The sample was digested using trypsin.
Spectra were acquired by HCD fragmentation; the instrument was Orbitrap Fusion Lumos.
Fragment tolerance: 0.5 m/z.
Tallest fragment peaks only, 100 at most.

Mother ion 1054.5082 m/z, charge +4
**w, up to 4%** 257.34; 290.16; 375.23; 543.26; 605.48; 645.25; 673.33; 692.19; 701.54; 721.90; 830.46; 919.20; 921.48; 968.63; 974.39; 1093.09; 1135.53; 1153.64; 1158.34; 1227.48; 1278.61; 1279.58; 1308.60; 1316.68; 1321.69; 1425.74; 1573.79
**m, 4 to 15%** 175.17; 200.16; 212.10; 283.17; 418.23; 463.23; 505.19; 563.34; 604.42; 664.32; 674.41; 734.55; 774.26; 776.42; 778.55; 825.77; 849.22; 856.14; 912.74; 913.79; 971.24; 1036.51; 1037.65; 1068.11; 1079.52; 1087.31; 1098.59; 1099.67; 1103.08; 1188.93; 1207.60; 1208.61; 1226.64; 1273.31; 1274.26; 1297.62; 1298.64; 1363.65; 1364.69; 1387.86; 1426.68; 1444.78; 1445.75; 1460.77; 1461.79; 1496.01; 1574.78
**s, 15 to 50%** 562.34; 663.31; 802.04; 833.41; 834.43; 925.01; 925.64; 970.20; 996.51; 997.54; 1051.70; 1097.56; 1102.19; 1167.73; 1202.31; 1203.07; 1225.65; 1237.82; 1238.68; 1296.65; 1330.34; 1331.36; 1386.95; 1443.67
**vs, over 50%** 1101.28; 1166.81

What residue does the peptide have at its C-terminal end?
R, that is, arginine.

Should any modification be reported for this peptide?
Yes. Modification(s): N-ethylmaleimide on C1.

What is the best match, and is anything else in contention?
{"C[+125.0477]PHPLTFDVNNPLHLDYVMAAANLFAQTYGLTGSQDR": 0.99}

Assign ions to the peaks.
175.17  y(1)
290.16  y(2)
418.23  y(3)
463.23  b(3)
505.19  y(4)
562.34  y(5)
563.34  y(5) isotope
663.31  y(6)
664.32  y(6) isotope
673.33  b(5)
734.55  b(18)+++
774.26  b(6)
776.42  y(7)
802.04  b(20)+++
825.77  b(21)+++
833.41  y(8)
834.43  y(8) isotope
849.22  b(22)+++
856.14  b(14)++
921.48  b(7)
925.01  b(24)+++
970.20  b(16)++
996.51  y(9)
997.54  y(9) isotope
1036.51  b(8)
1051.70  b(17)++
1079.52  y(10)-H2O
1097.56  y(10)
1098.59  y(10) isotope
1101.28  b(18)++
1135.53  b(9)
1166.81  b(19)++
1202.31  b(20)++
1207.60  y(11)-H2O
1208.61  y(11)-NH3
1225.65  y(11)
1226.64  y(11) isotope
1237.82  b(21)++ or b(33)+++
1273.31  b(22)++
1278.61  y(12)-H2O
1279.58  y(12)-NH3
1296.65  y(12)
1297.62  y(12) isotope
1330.34  b(23)++
1363.65  b(11)
1364.69  b(11) isotope
1386.95  b(24)++
1425.74  y(13)-H2O
1443.67  y(13)
1444.78  y(13) isotope
1573.79  b(13)